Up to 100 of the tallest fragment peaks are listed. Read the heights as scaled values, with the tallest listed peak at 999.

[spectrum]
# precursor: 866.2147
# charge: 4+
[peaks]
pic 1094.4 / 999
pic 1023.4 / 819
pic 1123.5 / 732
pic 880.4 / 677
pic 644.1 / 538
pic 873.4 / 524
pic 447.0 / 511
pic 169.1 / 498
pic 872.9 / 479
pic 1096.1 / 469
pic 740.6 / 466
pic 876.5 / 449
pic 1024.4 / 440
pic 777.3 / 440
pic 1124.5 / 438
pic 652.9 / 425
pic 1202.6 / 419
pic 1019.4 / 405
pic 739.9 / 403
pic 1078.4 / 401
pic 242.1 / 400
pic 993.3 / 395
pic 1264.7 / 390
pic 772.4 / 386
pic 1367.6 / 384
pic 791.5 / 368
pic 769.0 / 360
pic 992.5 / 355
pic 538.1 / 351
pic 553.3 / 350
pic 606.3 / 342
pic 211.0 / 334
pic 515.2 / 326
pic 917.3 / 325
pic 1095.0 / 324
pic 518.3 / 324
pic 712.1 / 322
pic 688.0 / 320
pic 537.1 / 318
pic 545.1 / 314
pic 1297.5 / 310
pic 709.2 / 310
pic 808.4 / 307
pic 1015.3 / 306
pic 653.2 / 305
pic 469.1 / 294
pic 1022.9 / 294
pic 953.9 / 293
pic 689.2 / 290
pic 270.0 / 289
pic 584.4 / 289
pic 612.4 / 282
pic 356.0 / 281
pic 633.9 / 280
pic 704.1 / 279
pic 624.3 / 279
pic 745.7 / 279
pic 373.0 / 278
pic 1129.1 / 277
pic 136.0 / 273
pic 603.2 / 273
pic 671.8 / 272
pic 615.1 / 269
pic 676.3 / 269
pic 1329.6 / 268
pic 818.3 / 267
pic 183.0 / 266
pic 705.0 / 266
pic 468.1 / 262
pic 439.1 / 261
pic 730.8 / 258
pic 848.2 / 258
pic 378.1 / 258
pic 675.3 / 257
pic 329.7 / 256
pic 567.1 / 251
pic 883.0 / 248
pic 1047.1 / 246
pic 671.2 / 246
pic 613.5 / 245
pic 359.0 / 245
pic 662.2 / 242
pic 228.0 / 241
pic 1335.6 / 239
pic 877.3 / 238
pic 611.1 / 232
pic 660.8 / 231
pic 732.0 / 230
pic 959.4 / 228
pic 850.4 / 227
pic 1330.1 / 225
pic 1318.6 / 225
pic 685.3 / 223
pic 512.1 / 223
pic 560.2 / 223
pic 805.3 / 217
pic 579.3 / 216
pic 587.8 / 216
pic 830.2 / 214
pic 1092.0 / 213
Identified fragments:
676.3 y6
777.3 y7
876.5 y8
1023.4 y9
1094.4 y10
1264.7 y12
1335.6 y13
1329.6 y27^2
805.3 b8
373.0 y3-NH3
1318.6 y13-NH3
136.0 imm. Y
877.3 y8 13C
1024.4 y9 13C
Assignment: ETYAALGVPAGNAARAVAIMKAAAVAFVTNTASQR [90%]
Modified residues: none | Chemical formula: C151H249N45O46S | Calculated mass: 3460.8249 Da | Error: +1.4 ppm | Matched intensity: 17% | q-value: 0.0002 | Neutral mass: 3460.830 Da | Order taken from the database: E1-V8, P9-A22, A24-V25, N30-R35

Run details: This one is from Trichodesmium erythraeum IMS101. Experimental condition: strain: IMS101. The peptides come from proteins digested with trypsin. MS/MS acquired on Orbitrap Fusion. Fragment tolerance: 0.5 m/z.